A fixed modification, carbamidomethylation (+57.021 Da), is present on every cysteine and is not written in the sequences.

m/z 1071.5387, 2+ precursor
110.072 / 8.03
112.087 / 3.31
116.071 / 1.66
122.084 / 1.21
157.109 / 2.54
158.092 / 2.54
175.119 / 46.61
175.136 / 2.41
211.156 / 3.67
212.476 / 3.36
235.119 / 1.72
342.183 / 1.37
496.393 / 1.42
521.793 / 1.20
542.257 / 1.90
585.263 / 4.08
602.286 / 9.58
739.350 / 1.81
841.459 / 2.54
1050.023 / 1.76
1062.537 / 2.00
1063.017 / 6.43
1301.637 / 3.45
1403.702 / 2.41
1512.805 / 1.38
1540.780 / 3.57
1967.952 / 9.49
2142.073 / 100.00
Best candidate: RVQGVTAESGGFTIHPNTDR, 60%
Ion assignments:
  175.119 y1
  602.286 y5
  739.350 y6
  1301.637 y12
  841.459 b8
  1403.702 b14
  1540.780 b15
  1967.952 b19
  157.109 y1-H2O
  158.092 y1-NH3
  585.263 y5-NH3
  1062.537 prec-H2O^2+
  1063.017 prec-NH3^2+
  2142.073 prec
  235.119 int. HP
  110.072 immonium H
  112.087 immonium R-NH3

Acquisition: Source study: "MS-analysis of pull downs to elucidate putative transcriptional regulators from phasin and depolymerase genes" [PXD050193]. The specimen is from Cupriavidus necator H16. The sample: strain: Re2058/pCB113 (derived from H16); material: promoter pull-down eluate from crude protein extract; medium: mineral salts medium with canola oil and urea; treatment: promoter DNA pull-down. The digest was prepared with trypsin. Measured on Q Exactive HF. The software merged each recognised isotope cluster into one peak at charge 1.